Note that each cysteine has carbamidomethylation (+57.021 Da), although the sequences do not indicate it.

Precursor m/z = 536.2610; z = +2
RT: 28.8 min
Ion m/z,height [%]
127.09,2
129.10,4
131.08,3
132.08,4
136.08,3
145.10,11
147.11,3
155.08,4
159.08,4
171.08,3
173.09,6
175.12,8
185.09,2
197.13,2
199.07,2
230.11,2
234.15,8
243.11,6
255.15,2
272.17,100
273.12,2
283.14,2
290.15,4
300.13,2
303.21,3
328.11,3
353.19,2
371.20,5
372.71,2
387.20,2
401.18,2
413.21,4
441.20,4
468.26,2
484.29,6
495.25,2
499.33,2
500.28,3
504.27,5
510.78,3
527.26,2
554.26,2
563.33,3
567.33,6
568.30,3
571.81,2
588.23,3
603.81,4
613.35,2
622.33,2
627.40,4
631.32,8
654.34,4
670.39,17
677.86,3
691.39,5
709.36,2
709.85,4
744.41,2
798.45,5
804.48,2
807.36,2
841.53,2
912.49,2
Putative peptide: (pyro)-QSEIM(ox)LHSK
Confidence: 0.99
Modifications: cyclisation to pyroglutamate on the N-terminus and oxidation on M5; Theoretical neutral mass: 1070.5066 Da; Organism: Dicentrarchus labrax; Neutral mass: 1070.507 Da
Peak identities: 147.11 = y1 +K; 234.15 = y2 +S; 371.20 = y3 +H; 484.29 = y4 +L; 631.32 = y5 +M(ox); 744.41 = y6 +I; 372.71 = y6^2; 199.07 = b2 +(pyro)-QS; 328.11 = b3 +E; 441.20 = b4 +I; 588.23 = b5 +M(ox); 129.10 = y1-H2O; 353.19 = y3-H2O; 567.33 = y5-CH4SO; 171.08 = a2; 413.21 = a4
Probably mixed in: ASNQGLIDPR (2+, m/z 535.78): 159.08 = b2; 175.12 = y1; 272.17 = y2; 273.12 = b3; 387.20 = y3; 401.18 = b4; 670.39 = y6; 798.45 = y7; 912.49 = y8

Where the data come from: Source species: Dicentrarchus labrax. Serum proteins run briefly into SDS-PAGE, excised as a single band, trypsin digested; peptides separated by reverse-phase nanoLC (Vanquish Neo) and analysed label-free on an Orbitrap Exploris 480. The proteins underwent trypsin digestion. Tandem mass spectra were obtained on Orbitrap Exploris 480.